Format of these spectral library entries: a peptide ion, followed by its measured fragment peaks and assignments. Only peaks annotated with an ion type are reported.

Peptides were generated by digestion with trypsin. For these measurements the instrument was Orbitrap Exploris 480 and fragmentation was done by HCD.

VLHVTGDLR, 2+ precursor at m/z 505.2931
110.071	8271 imm(H)
112.087	506 imm(R-NH3)
158.092	760 y1-NH3
159.075	297 int TG
173.128	862 int VT-CO
175.119	4277 y1
183.112	523 int VT-H2O
185.164	2019 a2
201.123	757 int VT
209.139	3257 int HV-CO
213.160	487 b2
223.153	390 int LH-CO
229.118	331 int DL
237.134	3052 int HV
240.133	273 int VTG-H2O
251.150	1494 int LH
258.145	499 int VTG
271.174	460 y2-NH3
288.202	10000 y2
332.205	593 b3-H2O
350.218	4224 b3
390.207	386 y7-H2O^2
399.216	4141 y7^2
403.231	541 y3
449.286	409 b4
455.758	474 y8^2
460.250	598 y4
561.297	5693 y5
660.364	6567 y6
722.384	415 b7
797.425	2583 y7
Confidence in the match: 0.99

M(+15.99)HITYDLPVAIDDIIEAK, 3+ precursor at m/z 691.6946
110.070	3162 imm(H)
129.101	10000 y1-H2O
130.085	1621 y1-NH3
136.074	9871 imm(Y)
147.111	3252 y1
200.137	1325 y2-H2O
201.121	3373 y2-NH3
218.148	2170 y2
268.163	1977 int PVA
285.099	1762 b2
329.181	1250 y3-H2O
344.142	1528 int IDD
347.188	1700 y3
398.180	2068 b3
415.178	1134 int AIDD
457.225	993 int IDDI
460.272	1514 y4
494.228	1061 b8^2
499.227	1601 b4
573.359	1099 y5
688.378	1807 y6
713.321	1501 b6-CH4SO
777.309	5068 b6
803.401	3234 y7
862.402	1604 a7
890.395	6718 b7
916.481	3150 y8
987.526	4031 y9
1183.629	1536 y11
Confidence in the match: 0.99

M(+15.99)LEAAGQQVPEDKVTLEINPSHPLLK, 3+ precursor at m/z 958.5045
110.071	1855 imm(H)
129.102	4583 y1-H2O
130.085	926 y1-NH3
147.112	2028 y1
186.087	1091 int GQ
197.129	2214 b2-CH4SO
200.138	1026 int QV-CO
211.143	1147 int PL
215.138	1776 int TL
227.102	1041 int PE
228.133	1345 int QV
233.131	10000 a2
243.134	928 int LE
257.123	909 int QQ
260.196	1563 y2
261.126	8384 b2
314.144	1434 int GQQ
326.169	1605 b3-CH4SO
342.129	1113 int PED
390.167	5755 b3
397.206	1291 b4-CH4SO
461.203	3011 b4
468.241	1002 b5-CH4SO
470.222	2720 int PEDK
470.331	7020 y4
504.245	923 a5
532.241	1486 b5
569.293	2078 int PEDKV
670.340	1315 int PEDKVT
791.477	4840 y7
845.382	1726 b8
905.519	3510 y8
926.440	1007 b9-H2O
944.445	1824 b9
965.531	5093 y17^2
1018.602	2268 y9
1070.576	1015 y19-NH3^2
1134.594	1011 y20-NH3^2
1147.650	3048 y10
1171.629	3972 y21^2
1207.167	1861 y22^2
1242.672	2482 y23^2
1260.725	1945 y11
1298.666	1079 b24-H2O^2
1307.190	1317 y24^2
1307.683	3417 y24^2 M+1
1344.763	1092 y12-NH3
1361.780	3923 y12
1930.069	3801 y17
Confidence in the match: 0.99

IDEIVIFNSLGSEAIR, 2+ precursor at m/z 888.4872
120.080	2377 imm(F)
175.118	4002 y1
201.122	1967 a2
229.117	4355 b2
330.164	720 a3
342.203	924 int EIV
358.159	10000 b3
457.227	3292 int DEIV
471.241	3125 b4
570.311	2063 b5
632.333	1878 y6
832.447	1805 y8
946.489	4438 y9
1076.539	876 y10-NH3
1093.558	9112 y10
1189.614	815 y11-NH3
1206.640	7874 y11
1305.704	5467 y12
Confidence in the match: 0.90

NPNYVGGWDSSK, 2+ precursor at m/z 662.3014
129.101	9155 y1-H2O
130.085	1575 y1-NH3
136.075	10000 imm(Y)
147.112	3210 y1
159.091	1670 imm(W)
184.107	1346 a2
195.075	2340 b2-NH3
212.102	5283 b2
216.133	550 y2-H2O
234.144	1478 y2
250.118	1024 int NY-CO
278.111	713 int NY
309.117	2214 b3-NH3
321.175	2109 y3
326.142	1153 b3
375.164	1250 int PNY
416.156	571 int GGWD
436.200	1444 y4
472.179	947 b4-NH3
489.200	779 b4
605.271	979 y11^2
622.276	756 y5
679.299	1389 y6
718.309	581 y7-H2O
736.321	9395 y7
835.389	5308 y8
998.451	4009 y9
1095.471	678 y10-NH3
1112.490	1713 y10
Confidence in the match: 0.99